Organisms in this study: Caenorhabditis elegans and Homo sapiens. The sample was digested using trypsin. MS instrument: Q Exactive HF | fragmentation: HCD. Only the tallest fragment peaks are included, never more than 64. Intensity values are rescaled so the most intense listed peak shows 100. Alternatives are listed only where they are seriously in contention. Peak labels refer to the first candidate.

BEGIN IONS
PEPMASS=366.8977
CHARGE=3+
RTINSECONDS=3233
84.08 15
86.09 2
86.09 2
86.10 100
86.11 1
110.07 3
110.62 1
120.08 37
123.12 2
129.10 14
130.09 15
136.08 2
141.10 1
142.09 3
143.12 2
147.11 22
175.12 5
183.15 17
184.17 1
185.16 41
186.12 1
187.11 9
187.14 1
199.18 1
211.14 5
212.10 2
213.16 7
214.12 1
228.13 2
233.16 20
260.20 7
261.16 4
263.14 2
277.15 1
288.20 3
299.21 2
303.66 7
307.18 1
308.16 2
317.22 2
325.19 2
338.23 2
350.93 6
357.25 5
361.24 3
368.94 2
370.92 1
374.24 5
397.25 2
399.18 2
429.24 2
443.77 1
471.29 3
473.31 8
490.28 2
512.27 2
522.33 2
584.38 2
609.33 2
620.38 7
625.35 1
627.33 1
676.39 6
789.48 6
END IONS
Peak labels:
- imm(L/I), 86.10
- a2, 185.16
- y1, 147.11
- internal PL-CO, 183.15
- y1-NH3, 130.09
- imm(K-NH3), 84.08
- y1-H2O, 129.10
- y2, 260.20
- b2, 213.16
- y5, 676.39
- y6, 789.48
- internal PL, 211.14
- y3, 361.24
- internal PLK(cm), 397.25
- internal LK(cm)E, 429.24
- y4, 490.28
- internal PLK(cm)ET, 627.33
- y7^2, 443.77
What it could be:
1. LVPLK(cm)ETIK [75%]
Neutral mass: 1097.671 Da